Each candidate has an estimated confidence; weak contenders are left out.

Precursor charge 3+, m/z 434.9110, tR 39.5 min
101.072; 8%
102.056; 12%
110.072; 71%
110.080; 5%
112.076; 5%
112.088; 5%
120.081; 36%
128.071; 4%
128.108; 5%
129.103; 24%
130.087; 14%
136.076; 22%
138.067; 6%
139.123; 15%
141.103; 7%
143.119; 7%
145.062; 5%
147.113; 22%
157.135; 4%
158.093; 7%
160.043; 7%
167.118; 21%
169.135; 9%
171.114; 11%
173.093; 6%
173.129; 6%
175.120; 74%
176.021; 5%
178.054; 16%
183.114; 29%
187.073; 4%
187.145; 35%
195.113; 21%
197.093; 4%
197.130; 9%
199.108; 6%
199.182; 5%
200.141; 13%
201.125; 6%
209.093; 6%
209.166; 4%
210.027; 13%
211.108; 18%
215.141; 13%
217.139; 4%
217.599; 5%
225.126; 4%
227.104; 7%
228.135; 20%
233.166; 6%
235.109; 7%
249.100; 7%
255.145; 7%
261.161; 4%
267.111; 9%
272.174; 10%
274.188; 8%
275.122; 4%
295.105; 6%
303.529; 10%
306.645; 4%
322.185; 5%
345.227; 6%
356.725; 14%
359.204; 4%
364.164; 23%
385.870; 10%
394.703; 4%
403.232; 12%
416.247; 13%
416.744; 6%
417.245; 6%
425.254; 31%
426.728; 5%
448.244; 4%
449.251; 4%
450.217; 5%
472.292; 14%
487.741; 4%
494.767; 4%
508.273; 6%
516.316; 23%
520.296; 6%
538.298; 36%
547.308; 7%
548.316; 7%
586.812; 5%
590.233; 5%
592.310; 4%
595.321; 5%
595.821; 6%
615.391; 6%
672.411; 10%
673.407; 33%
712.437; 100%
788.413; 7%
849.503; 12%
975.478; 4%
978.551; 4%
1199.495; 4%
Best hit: INPEHPVLIDR (prob. 99%)
Modifications: none
Elemental formula: C58H95N17O17
Calculated monoisotopic mass: 1301.7092 Da
Ions assigned: 175.120 -> y1 +R, 403.232 -> y3 +ID, 516.316 -> y4 +L, 615.391 -> y5 +V, 712.437 -> y6 +P, 356.725 -> y6²⁺, 849.503 -> y7 +H, 425.254 -> y7²⁺, 978.551 -> y8 +E, 538.298 -> y9²⁺ +P, 359.204 -> y9³⁺, 595.321 -> y10²⁺ +N, 228.135 -> b2 +IN, 158.093 -> y1-NH3, 416.247 -> y7-H2O²⁺, 416.744 -> y7-NH3²⁺, 586.812 -> y10-NH3²⁺, 211.108 -> b2-NH3, 200.141 -> a2, 364.164 -> internal-PEH, 102.056 -> Imm-E, 110.072 -> Imm-H, 112.088 -> Imm-R-NH3, 595.821 -> y10²⁺ M+1

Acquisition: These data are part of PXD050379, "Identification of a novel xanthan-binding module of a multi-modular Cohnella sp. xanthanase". The sample originates from Cohnella sp. Conditions of this sample: strain: 56 VKM B-36720; genome: JAZDQE000000000; material: culture supernatant (secretome); extract: in-gel tryptic digest. The proteins underwent trypsin digestion. Instrument: Q Exactive HF (fragmentation by HCD).